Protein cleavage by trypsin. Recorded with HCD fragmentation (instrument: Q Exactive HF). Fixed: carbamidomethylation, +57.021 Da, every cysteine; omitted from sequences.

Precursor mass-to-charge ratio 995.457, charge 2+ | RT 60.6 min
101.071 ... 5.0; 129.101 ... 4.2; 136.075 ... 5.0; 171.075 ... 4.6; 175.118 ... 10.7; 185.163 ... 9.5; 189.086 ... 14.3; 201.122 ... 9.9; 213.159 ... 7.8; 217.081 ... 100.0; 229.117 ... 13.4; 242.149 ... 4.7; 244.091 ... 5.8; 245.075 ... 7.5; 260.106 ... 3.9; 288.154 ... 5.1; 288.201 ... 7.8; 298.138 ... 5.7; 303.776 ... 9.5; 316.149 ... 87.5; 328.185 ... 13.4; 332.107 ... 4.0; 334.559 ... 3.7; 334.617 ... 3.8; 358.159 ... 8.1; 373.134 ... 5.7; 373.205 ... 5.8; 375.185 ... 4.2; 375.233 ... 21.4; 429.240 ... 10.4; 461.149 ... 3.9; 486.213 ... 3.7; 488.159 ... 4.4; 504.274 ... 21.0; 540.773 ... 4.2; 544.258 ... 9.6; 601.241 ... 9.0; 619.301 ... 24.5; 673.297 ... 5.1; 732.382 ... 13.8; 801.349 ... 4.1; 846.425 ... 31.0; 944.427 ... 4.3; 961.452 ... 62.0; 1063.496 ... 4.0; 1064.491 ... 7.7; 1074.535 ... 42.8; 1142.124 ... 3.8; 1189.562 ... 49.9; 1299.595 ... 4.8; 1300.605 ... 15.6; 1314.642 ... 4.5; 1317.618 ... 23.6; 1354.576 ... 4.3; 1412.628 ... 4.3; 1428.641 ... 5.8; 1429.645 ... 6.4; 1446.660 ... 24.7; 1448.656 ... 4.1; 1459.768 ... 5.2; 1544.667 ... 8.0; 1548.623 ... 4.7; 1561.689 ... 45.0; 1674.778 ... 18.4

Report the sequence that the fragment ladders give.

The neutral mass is 1988.899 Da for the 2+ precursor at m/z 995.457.

Starting from water plus a proton (19.018), the y series reads from the C-terminus:
y1 175.118: +156.100 = R
y2 288.201: +113.083 = L/I
y3 375.233: +87.032 = S
y4 504.274: +129.041 = E
y5 619.301: +115.027 = D
y6 732.382: +113.081 = L/I
y7 846.425: +114.043 = N
y8 961.452: +115.027 = perhaps D
y9 1074.535: +113.083 = L/I
y10 1189.562: +115.027 = D
y11 1317.618: +128.056 = Q
y12 1446.660: +129.042 = E
y13 1561.689: +115.029 = D
y14 1674.778: +113.089 = L/I
Delta mass, final y ion to intact peptide (MH+): 315.13 = a gap that could be E + W

We read the b series from the N-terminus, starting from a proton (1.007):
b2 217.081: +216.074 = a gap that could be D + T, or E + S
b3 316.149: +99.068 = V
b5 544.258: +228.109 = a gap that could be D + L/I, or E + V, or M + P
b6 673.297: +129.039 = E

Combined: (216.074 Da)VLDEQDL(115.027 Da)NLDESLR. These steps give only the mass of each gap. Each L may be isoleucine.

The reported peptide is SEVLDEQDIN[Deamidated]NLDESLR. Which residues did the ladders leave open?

216.074 Da is SE, whose residues add up to 216.075.
115.027 Da is N[Deamidated], whose residues add up to 115.027.
Total: 1988.917 Da calculated, 1988.899 Da from the precursor.

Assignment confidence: 98%
Assignments: b2 217.081, b3 316.149, y8 961.452, y10 1189.562, y13 1561.689, y9 1074.535, y7 846.425, y12 1446.660, y5 619.301, y11 1317.618, y3 375.233, y4 504.274, y14 1674.778, y11-17 1300.605, a2 189.086, y6 732.382, int(VLD) 328.185, int(EV) 229.117, y1 175.118, int(SL) 201.122, b5 544.258, int(VL-28) 185.163, int(LDE) 358.159, y13-17 1544.667, int(VL) 213.159, y2 288.201, int(DE) 245.075, y12-17 1429.645, int(QD) 244.091, y12-18 1428.641, int(DEQ) 373.134, b3-18 298.138, b6 673.297, a3 288.154, immonium Q 101.071, int(DEQD) 488.159, y8-17 944.427, int(DES) 332.107, int(LDEQ) 486.213